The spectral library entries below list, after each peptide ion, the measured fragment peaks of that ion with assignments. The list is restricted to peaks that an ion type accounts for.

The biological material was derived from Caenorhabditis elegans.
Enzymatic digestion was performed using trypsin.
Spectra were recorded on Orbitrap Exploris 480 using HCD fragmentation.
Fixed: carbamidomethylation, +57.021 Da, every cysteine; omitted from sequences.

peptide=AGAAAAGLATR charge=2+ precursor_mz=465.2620
peak 129.065 27 [b2]
peak 143.081 18 [internal AA]
peak 158.091 3 [y1-17]
peak 172.107 6 [a3]
peak 175.118 13 [y1]
peak 182.092 3 [b3-18]
peak 200.102 75 [b3]
peak 214.117 9 [internal AAA]
peak 242.148 3 [internal AGL]
peak 243.144 24 [a4]
peak 259.138 3 [y2-17]
peak 271.139 41 [b4]
peak 276.165 4 [y2]
peak 285.155 2 [internal AAAA]
peak 314.180 15 [a5]
peak 342.175 25 [b5]
peak 347.202 14 [y3]
peak 385.216 3 [a6]
peak 395.200 2 [b6-18]
peak 413.213 4 [b6]
peak 456.256 6 [prec-18^2]
peak 460.286 9 [y4]
peak 517.307 77 [y5]
peak 588.343 100 [y6]
peak 659.379 96 [y7]
peak 730.417 45 [y8]
peak 801.459 7 [y9]
peak 858.478 5 [y10]
Posterior probability: 0.99

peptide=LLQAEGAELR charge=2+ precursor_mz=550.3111
peak 175.118 30 [y1]
peak 199.180 88 [a2]
peak 200.102 18 [internal QA]
peak 227.175 37 [b2]
peak 242.149 14 [internal LQ]
peak 288.202 33 [y2]
peak 355.235 17 [b3]
peak 417.242 14 [y3]
peak 428.216 55 [y8-18^2]
peak 488.281 9 [y4]
peak 545.301 60 [y5]
peak 656.335 8 [y6-18]
peak 674.345 55 [y6]
peak 745.380 100 [y7]
peak 855.429 12 [y8-18]
peak 856.411 36 [y8-17]
peak 873.436 96 [y8]
peak 986.512 7 [y9]
Posterior probability: 0.99

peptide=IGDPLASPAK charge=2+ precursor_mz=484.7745
peak 129.102 24 [y1-18]
peak 130.086 10 [y1-17]
peak 143.117 35 [a2]
peak 147.112 21 [y1]
peak 159.075 4 [internal AS]
peak 171.112 49 [b2]
peak 183.148 15 [internal PL-28]
peak 185.091 7 [internal SP]
peak 200.137 4 [y2-18]
peak 201.122 4 [y2-17]
peak 211.143 5 [internal PL]
peak 213.086 4 [internal DP]
peak 258.146 3 [a3]
peak 270.109 4 [internal GDP]
peak 282.181 4 [internal PLA]
peak 286.139 32 [b3]
peak 315.202 42 [y3]
peak 326.168 4 [internal DPL]
peak 342.206 58 [y7^2]
peak 383.193 5 [b4]
peak 397.208 3 [internal DPLA]
peak 402.231 22 [y4]
peak 473.268 28 [y5]
peak 586.349 24 [y6]
peak 665.391 5 [y7-18]
peak 683.406 100 [y7]
peak 798.434 20 [y8]
peak 855.455 74 [y9]
Posterior probability: 0.99

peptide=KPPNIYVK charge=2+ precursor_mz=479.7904
peak 129.102 100 [y1-18]
peak 130.086 32 [y1-17]
peak 136.075 30 [imm. Y]
peak 147.112 51 [y1]
peak 208.143 9 [b2-18]
peak 226.154 13 [b2]
peak 246.180 10 [y2]
peak 325.185 8 [internal PNI]
peak 367.215 8 [y6^2]
peak 409.243 8 [y3]
peak 415.741 75 [y7^2]
peak 422.236 9 [internal PPNI]
peak 471.272 10 [prec-17^2]
peak 488.249 8 [internal PNIY]
peak 550.329 10 [b5]
peak 585.299 19 [internal PPNIY]
peak 587.317 5 [internal PNIYV]
peak 636.370 6 [y5]
peak 684.364 14 [internal PPNIYV]
peak 733.421 72 [y6]
peak 812.463 10 [b7]
peak 830.472 79 [y7]
Posterior probability: 0.99